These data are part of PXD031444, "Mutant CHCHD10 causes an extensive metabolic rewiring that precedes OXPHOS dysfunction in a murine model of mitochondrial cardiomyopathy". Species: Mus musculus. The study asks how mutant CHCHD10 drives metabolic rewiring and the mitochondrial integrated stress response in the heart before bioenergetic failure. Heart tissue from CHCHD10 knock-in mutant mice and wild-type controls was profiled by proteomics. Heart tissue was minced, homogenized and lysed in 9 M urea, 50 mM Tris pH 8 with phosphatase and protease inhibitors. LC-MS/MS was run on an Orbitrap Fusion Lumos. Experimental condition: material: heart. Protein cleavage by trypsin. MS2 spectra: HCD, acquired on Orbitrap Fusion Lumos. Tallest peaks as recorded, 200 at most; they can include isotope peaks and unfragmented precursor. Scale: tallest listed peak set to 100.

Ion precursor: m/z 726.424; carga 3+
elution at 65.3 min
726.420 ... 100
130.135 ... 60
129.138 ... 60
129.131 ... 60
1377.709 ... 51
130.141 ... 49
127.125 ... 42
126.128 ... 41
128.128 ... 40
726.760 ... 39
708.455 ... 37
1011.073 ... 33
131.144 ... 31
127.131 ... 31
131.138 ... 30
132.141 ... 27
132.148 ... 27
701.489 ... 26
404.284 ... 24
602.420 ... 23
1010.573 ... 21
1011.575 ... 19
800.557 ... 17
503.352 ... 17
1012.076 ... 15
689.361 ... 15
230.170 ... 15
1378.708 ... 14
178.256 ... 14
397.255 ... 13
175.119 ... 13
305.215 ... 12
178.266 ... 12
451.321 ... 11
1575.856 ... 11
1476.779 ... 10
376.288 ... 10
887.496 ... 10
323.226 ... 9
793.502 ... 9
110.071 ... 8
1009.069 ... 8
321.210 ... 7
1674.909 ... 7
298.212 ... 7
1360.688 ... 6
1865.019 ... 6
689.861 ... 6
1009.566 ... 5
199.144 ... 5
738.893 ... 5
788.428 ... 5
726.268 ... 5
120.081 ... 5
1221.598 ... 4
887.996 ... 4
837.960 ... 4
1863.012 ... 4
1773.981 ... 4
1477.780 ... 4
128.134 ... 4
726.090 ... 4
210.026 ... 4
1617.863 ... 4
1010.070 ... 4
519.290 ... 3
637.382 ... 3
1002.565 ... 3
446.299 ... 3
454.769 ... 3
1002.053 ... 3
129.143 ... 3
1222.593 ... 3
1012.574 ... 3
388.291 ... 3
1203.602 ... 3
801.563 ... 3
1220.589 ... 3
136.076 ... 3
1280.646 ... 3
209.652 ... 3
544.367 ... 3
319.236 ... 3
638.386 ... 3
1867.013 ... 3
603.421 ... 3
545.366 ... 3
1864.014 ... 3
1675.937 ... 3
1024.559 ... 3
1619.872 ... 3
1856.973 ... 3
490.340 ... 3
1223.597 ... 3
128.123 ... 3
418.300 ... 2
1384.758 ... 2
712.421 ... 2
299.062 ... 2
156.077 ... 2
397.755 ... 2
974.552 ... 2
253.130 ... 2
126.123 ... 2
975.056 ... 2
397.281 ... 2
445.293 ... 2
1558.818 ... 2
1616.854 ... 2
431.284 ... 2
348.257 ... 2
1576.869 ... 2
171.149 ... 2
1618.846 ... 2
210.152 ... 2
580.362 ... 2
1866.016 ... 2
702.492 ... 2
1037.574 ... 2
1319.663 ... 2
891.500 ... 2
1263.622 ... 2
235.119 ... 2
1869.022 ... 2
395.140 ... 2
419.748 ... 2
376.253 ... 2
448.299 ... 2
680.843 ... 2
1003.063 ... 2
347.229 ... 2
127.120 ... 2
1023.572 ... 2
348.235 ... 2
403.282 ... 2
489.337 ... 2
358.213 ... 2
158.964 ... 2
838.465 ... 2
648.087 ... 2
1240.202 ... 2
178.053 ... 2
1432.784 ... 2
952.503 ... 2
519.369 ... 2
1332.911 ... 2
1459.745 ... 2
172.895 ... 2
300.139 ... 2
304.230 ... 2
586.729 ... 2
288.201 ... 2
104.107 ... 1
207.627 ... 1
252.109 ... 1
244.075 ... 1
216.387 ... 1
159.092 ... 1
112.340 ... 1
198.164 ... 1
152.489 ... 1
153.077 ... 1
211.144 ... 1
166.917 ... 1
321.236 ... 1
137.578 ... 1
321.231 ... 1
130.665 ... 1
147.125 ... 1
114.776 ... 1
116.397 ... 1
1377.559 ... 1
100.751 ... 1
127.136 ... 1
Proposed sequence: [TMTpro]-VVVVVPNEEDWK[TMTpro]R - confident, 99%
PTMs: a TMTpro tag on the N-terminus and a TMTpro tag on K12
Chemical formula: C87[13C]14H163N21[15N]4O27
Calculated mass: 2176.2501 Da
Backbone bonds with an ion: 10 of 12
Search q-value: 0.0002
Neutral mass: 2176.250 Da
Residues the ladder does not order: N7-E8, W11-K12
Annotation: 126.12 reporter, 126.13 reporter, 127.12 reporter, 127.13 reporter, 127.13 reporter, 127.14 reporter, 128.12 reporter, 128.13 reporter, 128.13 reporter, 129.13 reporter, 129.14 reporter, 129.14 reporter, 130.14 reporter, 130.14 reporter, 131.14 reporter, 131.14 reporter, 132.14 reporter, 132.15 reporter, 159.09 Imm-W, 171.15 int(VV-CO), 175.12 y(1), 199.14 int(VV), 298.21 int(VVV), 305.22 whole tag, 376.29 a(1), 397.26 y(3)²⁺, 397.28 int(VVVV), 397.76 y(3)²⁺ M+1, 404.28 b(1), 454.77 y(4)²⁺, 503.35 b(2), 519.29 y(5)²⁺, 602.42 b(3), 603.42 b(3) M+1, 680.84 y(8)-NH3²⁺, 689.36 y(8)²⁺, 689.86 y(8)²⁺ M+1, 701.49 b(4), 702.49 b(4) M+1, 726.42 precursor³⁺, 726.76 precursor³⁺ M+1, 738.89 y(9)²⁺, 788.43 y(10)²⁺, 793.50 y(3), 800.56 b(5), 801.56 b(5) M+1, 837.96 y(11)²⁺, 838.47 y(11)²⁺ M+1, 887.50 y(12)²⁺, 888.00 y(12)²⁺ M+1, 891.50 y(4)-NH3, 1037.57 y(5), 1263.62 y(7)-NH3, 1280.65 y(7), 1360.69 y(8)-NH3, 1377.71 y(8), 1378.71 y(8) M+1, 1384.76 b(10), 1459.75 y(9)-NH3, 1476.78 y(9), 1477.78 y(9) M+1, 1558.82 y(10)-NH3, 1575.86 y(10), 1576.87 y(10) M+1, 1674.91 y(11), 1773.98 y(12)